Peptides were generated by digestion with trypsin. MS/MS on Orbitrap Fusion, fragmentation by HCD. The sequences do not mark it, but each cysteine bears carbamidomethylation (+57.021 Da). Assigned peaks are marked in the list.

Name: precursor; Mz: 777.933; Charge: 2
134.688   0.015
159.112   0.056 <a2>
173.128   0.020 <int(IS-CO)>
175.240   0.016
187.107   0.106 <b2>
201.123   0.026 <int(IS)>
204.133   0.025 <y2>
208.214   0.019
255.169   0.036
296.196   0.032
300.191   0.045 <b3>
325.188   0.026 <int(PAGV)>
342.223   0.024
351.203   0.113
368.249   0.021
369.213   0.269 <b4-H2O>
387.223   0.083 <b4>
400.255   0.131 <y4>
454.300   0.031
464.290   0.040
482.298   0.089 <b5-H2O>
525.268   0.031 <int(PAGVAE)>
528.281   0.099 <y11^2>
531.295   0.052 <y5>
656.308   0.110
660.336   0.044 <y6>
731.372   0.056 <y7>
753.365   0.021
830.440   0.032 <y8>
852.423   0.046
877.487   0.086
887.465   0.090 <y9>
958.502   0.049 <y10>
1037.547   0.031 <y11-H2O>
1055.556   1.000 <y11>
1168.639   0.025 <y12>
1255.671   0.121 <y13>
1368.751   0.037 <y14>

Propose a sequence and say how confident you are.
SVISLPAGVAEMPVGK
How sure: 99%
Other contenders: none found

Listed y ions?
y2, y4, y5, y6, y7, y8, y9, y10, y11, y12, y13 and y14.

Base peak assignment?
m/z 1055.556: y11, the last 11 residues (PAGVAEMPVGK), charge 1+.

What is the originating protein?
Inner membrane protein YghB (yghB1, A0A0D8FXS9), residues 126 to 141.